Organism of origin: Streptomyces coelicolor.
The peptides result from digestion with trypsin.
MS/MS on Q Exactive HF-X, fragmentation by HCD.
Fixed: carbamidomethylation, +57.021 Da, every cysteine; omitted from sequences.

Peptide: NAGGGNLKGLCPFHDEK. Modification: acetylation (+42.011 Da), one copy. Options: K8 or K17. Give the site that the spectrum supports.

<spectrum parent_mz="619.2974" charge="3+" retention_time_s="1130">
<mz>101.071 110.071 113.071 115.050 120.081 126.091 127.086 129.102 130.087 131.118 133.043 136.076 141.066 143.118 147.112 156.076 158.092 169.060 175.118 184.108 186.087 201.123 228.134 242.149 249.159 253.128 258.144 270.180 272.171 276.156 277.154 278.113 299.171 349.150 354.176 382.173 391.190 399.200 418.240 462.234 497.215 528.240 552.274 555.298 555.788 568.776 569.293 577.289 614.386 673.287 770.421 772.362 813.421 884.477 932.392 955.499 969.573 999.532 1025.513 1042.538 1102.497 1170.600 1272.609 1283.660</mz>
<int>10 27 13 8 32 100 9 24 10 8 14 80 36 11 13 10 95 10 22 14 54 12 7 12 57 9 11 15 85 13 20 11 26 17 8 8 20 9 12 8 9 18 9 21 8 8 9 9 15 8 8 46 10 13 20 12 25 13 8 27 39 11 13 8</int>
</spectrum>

K8 is the site: NAGGGNLK[Acetyl]GLCPFHDEK. The evidence from y6 at 772.362, y7 at 932.392 and y9 at 1102.497 fits K8 and not K17.

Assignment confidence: 0.99
Peak identities: 110.071 Imm-H | 120.081 Imm-F | 126.091 Imm-K(ac)-NH3 | 129.102 y1-H2O | 130.087 y1-NH3 | 133.043 Imm-C(cam) | 143.118 Imm-K(ac) | 147.112 y1 | 158.092 a2 | 169.060 b2-NH3 | 186.087 b2 | 258.144 y2-H2O | 276.156 y2 | 497.215 internal PFHD | 528.240 y4 | 772.362 y6 | 932.392 y7 | 1102.497 y9 | 1272.609 y10